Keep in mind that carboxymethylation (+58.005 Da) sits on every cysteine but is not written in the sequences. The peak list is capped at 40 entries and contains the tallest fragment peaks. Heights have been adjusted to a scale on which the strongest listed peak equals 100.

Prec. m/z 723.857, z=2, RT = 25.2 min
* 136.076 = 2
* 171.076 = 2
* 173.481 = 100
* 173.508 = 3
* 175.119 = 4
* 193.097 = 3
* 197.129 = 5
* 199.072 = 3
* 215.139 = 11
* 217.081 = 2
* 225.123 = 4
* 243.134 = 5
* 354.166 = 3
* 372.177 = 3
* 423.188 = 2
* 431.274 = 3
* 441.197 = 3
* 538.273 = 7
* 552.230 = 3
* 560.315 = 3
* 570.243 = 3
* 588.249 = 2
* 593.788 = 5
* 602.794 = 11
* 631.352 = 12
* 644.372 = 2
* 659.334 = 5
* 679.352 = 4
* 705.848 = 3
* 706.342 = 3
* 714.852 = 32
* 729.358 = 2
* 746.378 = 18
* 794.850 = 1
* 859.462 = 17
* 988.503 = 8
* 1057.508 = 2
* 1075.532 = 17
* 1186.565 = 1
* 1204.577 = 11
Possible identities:
1) ELESELDAEQKR [confident, 99%]
Modified residues: none; Explained intensity: 59%; Backbone bonds with an ion: 10 of 11
Peak labels: parent-18(2+) 714.852; y6 746.378; y7 859.462; y9 1075.532; y5 631.352; y10(2+) 602.794; a2 215.139; y10 1204.577; y8 988.503; y9(2+) 538.273; y10-18(2+) 593.788; b2 243.134; y11(2+) 659.334; b2-18 225.123; y1 175.119; b5-18 570.243; b3-18 354.166; y4 560.315; b3 372.177; int ES-18 199.072; y3 431.274; b4-18 441.197; b5 588.249; int ES 217.081; y6-17 729.358; y10-18 1186.565

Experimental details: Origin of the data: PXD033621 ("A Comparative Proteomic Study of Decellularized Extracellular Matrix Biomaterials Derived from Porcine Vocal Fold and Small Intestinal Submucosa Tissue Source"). The sample originates from Sus scrofa. The sample: material: vocal fold; treatment: decellularized. Digest: trypsin. Spectra were acquired on Orbitrap Fusion.